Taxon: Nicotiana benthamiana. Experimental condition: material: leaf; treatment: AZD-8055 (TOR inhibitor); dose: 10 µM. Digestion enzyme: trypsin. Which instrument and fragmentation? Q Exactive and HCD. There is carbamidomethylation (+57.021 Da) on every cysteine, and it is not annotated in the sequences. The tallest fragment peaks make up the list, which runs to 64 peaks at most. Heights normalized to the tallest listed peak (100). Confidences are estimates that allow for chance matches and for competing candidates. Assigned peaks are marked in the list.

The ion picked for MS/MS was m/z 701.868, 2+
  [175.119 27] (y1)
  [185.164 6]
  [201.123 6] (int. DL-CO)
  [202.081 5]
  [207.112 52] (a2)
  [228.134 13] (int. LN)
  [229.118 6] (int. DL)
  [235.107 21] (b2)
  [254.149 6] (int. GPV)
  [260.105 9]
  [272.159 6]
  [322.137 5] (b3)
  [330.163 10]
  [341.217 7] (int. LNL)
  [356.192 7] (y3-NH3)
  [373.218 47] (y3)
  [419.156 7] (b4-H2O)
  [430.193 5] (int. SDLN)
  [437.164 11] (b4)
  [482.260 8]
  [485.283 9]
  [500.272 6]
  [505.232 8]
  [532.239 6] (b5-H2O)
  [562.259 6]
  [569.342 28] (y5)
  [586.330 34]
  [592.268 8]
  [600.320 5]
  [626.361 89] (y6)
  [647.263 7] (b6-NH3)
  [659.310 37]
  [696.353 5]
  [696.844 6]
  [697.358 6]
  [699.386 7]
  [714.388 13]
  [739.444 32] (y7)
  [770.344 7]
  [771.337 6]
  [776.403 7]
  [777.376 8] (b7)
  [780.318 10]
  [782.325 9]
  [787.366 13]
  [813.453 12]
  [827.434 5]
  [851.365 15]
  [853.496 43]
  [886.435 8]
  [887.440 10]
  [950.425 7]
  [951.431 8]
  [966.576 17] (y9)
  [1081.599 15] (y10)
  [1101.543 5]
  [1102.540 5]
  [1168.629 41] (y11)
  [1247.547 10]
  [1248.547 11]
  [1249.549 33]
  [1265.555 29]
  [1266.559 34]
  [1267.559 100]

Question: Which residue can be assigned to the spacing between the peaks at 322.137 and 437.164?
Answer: The separation is 115.027, consistent with aspartate (D) at residue mass 115.027.

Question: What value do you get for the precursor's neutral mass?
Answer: With 1.00728 as the proton mass, (m/z − 1.00728) × 2 = 1401.721 Da.

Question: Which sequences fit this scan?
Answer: SFSDLNLGPVPTR
Confidence in the match: 0.99

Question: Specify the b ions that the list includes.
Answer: b2, b3, b4 and b7.

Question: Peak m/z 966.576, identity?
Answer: Peak at m/z 966.576, assigned y9: the last 9 residues (LNLGPVPTR), charge 1+.

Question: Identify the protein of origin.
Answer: SBT7 (A0A7M1I5Y9), residues 146 to 158.

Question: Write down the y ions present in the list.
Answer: y1, y3, y5, y6, y7, y9, y10 and y11.